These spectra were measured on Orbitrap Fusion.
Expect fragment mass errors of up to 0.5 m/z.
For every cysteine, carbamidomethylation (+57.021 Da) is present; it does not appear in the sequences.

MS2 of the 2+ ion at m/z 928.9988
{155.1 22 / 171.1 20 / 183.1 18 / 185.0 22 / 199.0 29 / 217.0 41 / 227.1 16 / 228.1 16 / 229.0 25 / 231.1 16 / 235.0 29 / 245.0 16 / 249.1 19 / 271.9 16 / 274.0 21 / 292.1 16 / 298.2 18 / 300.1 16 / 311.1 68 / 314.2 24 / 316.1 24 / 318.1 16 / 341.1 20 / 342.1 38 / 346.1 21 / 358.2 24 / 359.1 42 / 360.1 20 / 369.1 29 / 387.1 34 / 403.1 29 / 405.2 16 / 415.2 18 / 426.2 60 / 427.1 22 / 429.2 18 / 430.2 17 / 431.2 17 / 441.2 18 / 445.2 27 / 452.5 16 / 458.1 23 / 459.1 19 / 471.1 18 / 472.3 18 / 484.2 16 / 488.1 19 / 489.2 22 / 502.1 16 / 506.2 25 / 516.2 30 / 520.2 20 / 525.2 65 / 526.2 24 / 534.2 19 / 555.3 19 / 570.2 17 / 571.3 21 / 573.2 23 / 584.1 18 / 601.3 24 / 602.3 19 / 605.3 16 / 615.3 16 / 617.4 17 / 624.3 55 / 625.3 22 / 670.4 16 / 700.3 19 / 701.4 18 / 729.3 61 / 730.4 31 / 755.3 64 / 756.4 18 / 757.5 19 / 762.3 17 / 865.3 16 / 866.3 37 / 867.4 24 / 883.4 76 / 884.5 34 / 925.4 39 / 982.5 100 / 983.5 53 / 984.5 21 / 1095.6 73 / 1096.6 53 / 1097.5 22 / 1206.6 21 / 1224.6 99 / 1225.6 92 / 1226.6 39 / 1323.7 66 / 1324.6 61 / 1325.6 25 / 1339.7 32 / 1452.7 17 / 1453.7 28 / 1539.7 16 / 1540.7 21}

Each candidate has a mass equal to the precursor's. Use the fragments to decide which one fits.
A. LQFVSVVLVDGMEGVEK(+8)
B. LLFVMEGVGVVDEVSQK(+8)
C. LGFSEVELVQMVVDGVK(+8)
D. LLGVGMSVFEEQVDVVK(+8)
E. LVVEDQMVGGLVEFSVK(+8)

(C)

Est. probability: 99%
Matched peaks: y1 = 155.1, b2 = 171.1, b3-H2O = 300.1, y3 = 311.1, b3 = 318.1, b4-H2O = 387.1, b4 = 405.2, y4 = 426.2, y4 iso1 = 427.1, a5 = 506.2, b5-H2O = 516.2, y5 = 525.2, y5 iso1 = 526.2, b5 = 534.2, a6 = 605.3, b6-H2O = 615.3, y6 = 624.3, y6 iso1 = 625.3, y7 = 755.3, y7 iso1 = 756.4, b7 = 762.3, y8 = 883.4, y8 iso1 = 884.5, y9 = 982.5, y9 iso1 = 983.5, y10 = 1095.6, y10 iso1 = 1096.6, y11-H2O = 1206.6, y11 = 1224.6, y11 iso1 = 1225.6, y12 = 1323.7, y12 iso1 = 1324.6, y13 = 1452.7, y14 = 1539.7